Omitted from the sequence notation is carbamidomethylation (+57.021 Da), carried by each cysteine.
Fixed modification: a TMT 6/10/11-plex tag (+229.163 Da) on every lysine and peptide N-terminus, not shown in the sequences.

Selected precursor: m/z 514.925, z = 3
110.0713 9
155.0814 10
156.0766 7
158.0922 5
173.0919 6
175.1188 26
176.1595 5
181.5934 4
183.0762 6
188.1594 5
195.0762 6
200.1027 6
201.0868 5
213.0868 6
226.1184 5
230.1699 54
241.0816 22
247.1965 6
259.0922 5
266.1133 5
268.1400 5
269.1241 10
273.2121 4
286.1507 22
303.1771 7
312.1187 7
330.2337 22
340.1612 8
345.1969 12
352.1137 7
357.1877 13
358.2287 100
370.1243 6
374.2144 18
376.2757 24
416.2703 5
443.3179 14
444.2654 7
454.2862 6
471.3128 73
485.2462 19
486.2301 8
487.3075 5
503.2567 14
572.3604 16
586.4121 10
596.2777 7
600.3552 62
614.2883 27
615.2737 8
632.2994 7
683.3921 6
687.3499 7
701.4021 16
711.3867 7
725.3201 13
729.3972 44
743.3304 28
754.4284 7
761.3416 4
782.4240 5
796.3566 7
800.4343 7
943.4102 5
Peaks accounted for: no ion series assigned
Peptide: none found
Measured neutral mass: 1541.753 Da

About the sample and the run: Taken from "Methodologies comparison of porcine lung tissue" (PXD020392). The material is from Sus scrofa domesticus. Conditions of this sample: material: lung tissue; tmt mix: control and hydrogen sulfide inhalation lung samples; fraction: fraction 4. Peptides were produced with trypsin as the protease. The measurements used Orbitrap Fusion Lumos as the mass spectrometer and HCD for fragmentation.